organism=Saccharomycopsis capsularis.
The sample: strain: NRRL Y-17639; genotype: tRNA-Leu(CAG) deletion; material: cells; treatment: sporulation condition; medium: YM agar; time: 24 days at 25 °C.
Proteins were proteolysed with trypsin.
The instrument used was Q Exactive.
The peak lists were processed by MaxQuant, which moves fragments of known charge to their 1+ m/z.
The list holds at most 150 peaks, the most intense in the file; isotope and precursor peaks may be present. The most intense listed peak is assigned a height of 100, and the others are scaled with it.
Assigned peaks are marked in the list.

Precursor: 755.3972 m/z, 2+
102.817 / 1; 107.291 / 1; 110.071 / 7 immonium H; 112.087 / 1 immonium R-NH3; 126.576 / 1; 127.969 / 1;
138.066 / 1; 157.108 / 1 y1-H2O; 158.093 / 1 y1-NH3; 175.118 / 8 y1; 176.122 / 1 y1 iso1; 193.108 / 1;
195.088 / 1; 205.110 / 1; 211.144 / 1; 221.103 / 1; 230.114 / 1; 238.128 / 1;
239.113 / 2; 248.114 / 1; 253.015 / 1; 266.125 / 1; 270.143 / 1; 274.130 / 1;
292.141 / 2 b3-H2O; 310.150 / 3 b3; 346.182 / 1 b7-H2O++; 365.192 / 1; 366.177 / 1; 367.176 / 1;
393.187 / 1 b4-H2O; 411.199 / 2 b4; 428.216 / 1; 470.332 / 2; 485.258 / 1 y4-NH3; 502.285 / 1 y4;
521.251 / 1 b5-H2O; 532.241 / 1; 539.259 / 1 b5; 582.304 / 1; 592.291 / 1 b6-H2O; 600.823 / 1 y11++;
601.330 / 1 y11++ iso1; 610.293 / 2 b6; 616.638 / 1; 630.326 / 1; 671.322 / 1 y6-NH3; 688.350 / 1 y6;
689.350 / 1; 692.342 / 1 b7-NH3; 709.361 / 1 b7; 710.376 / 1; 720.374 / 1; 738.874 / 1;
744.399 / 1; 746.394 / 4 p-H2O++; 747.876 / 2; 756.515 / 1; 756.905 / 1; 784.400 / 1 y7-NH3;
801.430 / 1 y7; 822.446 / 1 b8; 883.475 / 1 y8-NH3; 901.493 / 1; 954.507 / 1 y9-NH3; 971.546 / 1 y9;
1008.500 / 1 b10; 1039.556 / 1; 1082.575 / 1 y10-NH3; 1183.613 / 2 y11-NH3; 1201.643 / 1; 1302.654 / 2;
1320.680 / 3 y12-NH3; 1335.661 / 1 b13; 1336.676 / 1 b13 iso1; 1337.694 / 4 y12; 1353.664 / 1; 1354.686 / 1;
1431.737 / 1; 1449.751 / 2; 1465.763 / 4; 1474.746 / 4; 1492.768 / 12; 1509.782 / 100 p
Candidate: ATHTQAVLGENGRR
Estimated confidence: 0.99
Mods: none | Calculated mass: 1508.7808 Da | Intensity explained: 76% | Backbone bonds with an ion: 9 of 13 | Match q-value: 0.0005 | Source protein: Small ribosomal subunit protein uS3 (DASC09_042380, A0AAV5QRY9) | Position in protein: 52-65 | Observed mass: 1508.780 Da | Order not shown by the fragments: A1-T2, G9-E10, N11-R13